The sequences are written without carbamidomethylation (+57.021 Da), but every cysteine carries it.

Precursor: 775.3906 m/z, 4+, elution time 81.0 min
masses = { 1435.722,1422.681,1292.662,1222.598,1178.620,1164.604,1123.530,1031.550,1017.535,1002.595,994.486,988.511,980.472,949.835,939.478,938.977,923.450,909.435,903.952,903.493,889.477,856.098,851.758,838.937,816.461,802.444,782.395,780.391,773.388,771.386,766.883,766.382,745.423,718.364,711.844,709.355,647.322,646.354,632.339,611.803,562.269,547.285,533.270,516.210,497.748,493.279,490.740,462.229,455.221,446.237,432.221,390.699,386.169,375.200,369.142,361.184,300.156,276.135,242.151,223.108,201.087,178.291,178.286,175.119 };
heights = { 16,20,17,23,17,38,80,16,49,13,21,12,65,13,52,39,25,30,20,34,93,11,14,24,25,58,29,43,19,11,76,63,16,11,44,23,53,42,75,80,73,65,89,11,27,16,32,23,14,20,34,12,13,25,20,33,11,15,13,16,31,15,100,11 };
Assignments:
175.119,y1
361.184,y3
432.221,y4
533.270,y5
632.339,y6
745.423,y7
802.444,y8
889.477,y9
1017.535,y10
1164.604,y11
1292.662,y12
1435.722,y13
718.364,y13²⁺
782.395,y14²⁺
838.937,y15²⁺
938.977,y17²⁺
988.511,y18²⁺
493.279,b4
709.355,b6
780.391,b7
390.699,b7²⁺
909.435,b8
455.221,b8²⁺
980.472,b9
490.740,b9²⁺
1123.530,b10
562.269,b10²⁺
1222.598,b11
611.803,b11²⁺
647.322,b12²⁺
1422.681,b13
711.844,b13²⁺
903.952,b16²⁺
773.388,y14-H2O²⁺
201.087,internal-EA
242.151,internal-IQ
276.135,internal-QF
300.156,internal-VAE
939.478,y17²⁺ iso1
Proposed peptides:
1. HEIISEAEAE[Methyl]VAEIQE[Methyl]QFQSGLVTAGER, probability 0.50
2. HEIISEAE[Methyl]AEVAEIQE[Methyl]QFQSGLVTAGER, probability 0.40
Measured neutral mass: 3097.533 Da

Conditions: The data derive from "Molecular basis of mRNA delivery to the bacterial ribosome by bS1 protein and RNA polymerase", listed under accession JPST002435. Taxon: Escherichia coli. The peptides result from digestion with trypsin. Peptides were fragmented with HCD and the spectra were recorded on Orbitrap Fusion Lumos.